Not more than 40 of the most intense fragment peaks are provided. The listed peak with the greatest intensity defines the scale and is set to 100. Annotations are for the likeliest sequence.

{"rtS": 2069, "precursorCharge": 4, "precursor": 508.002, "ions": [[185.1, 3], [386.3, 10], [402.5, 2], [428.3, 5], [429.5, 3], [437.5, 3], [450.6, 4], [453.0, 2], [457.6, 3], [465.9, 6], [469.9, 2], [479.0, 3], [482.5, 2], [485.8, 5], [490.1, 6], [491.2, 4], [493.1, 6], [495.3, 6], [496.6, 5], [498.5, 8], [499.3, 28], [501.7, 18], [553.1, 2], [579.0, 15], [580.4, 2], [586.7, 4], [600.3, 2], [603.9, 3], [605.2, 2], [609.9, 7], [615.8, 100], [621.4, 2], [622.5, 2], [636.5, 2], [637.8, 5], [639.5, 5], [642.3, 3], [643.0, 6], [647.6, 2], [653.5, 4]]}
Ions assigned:
579.0,y10++
386.3,y10+++
615.8,y16+++
185.1,b2 +AL
Proposed sequence: ALSTRNDDPEAASRPWDK
Probability correct: 99%
Formula: C85H133N27O31
Theoretical neutral mass: 2027.9661 Da
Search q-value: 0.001
Source protein: 3-oxoacyl-[acyl-carrier-protein] synthase 2 (BAE27_00515, A0A1E7YRC1)
Neutral mass: 2027.979 Da
Stretches of unproven order: A1-L2, S3-D8, P9-K18

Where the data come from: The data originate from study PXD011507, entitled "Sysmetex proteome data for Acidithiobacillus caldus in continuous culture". The specimen is from Acidithiobacillus caldus. Recorded for this sample: strain: DSM 8584; genome: GCF_000175575.2; setting: axenic continuous culture, 38 °C; medium: Mackintosh basal salt medium with 5 mM potassium tetrathionate, pH 2.0. Digestion protease: trypsin. Note that the data were acquired on LTQ Orbitrap Elite with CID fragmentation. Expect fragment mass errors of up to 0.5 m/z.